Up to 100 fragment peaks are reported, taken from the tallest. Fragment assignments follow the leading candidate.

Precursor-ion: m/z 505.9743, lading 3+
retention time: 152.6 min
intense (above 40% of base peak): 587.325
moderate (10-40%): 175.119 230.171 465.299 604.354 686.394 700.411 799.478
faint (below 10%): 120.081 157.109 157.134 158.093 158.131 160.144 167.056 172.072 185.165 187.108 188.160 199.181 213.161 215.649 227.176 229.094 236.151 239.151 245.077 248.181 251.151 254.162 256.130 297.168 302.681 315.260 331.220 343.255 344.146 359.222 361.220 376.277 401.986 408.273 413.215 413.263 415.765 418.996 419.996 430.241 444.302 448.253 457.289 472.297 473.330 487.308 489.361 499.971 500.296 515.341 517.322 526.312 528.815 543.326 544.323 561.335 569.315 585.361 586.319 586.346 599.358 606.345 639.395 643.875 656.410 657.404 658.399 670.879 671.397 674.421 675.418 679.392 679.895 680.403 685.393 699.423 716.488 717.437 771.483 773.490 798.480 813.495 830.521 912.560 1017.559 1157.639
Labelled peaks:
m/z 157.109: y1-H2O
m/z 158.093: y1-NH3
m/z 175.119: y1
m/z 185.165: VL-CO internal
m/z 187.108: SV internal
m/z 199.181: LL-CO internal
m/z 213.161: VL internal
m/z 215.649: y3^2+
m/z 227.176: LL internal
m/z 230.171: cleaved tag
m/z 245.077: ED internal
m/z 302.681: y5^2+
m/z 315.260: a1
m/z 331.220: y2
m/z 343.255: b1
m/z 344.146: EDV internal
m/z 359.222: y6^2+
m/z 413.263: y3-NH3
m/z 415.765: y7^2+
m/z 430.241: SSVR internal
m/z 444.302: a2
m/z 465.299: y8^2+
m/z 472.297: b2
m/z 499.971: precursor-H2O^3+
m/z 500.296: precursor-NH3^3+
m/z 517.322: y4
m/z 569.315: b3-H2O
m/z 586.346: y5-H2O
m/z 587.325: b3
m/z 604.354: y5
m/z 658.399: a4
m/z 671.397: b10^2+
m/z 686.394: b4
m/z 699.423: y6-H2O
m/z 700.411: y6-NH3
m/z 717.437: y6
m/z 771.483: a5
m/z 799.478: b5
m/z 813.495: y7-NH3
m/z 830.521: y7
m/z 912.560: b6
First choice: (+229.16)-IEDVLLSSVRR (near certain)
Modified residues: a TMT 6/10/11-plex tag on the N-terminus
Molecular formula: C63[13C]4H119N18[15N]O20
Calculated mass: 1514.8983 Da
Share of listed intensity explained: 72%
Protein match: Phosducin-like protein 3 (PDCL3, Q9H2J4)
Taxon: Homo sapiens
Specificity: one end was not made by the enzyme
Stretches of unproven order: none

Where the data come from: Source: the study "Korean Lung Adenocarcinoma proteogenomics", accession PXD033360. Species sampled: Homo sapiens. The sample: material: lung tissue; clinical group: never-smoker lung adenocarcinoma without EGFR or ALK alteration; extract: tryptic peptides, high-pH reversed-phase fraction, global proteome; fraction: 14. Proteolytic enzyme: trypsin. Instrument = Q Exactive; fragmentation = HCD.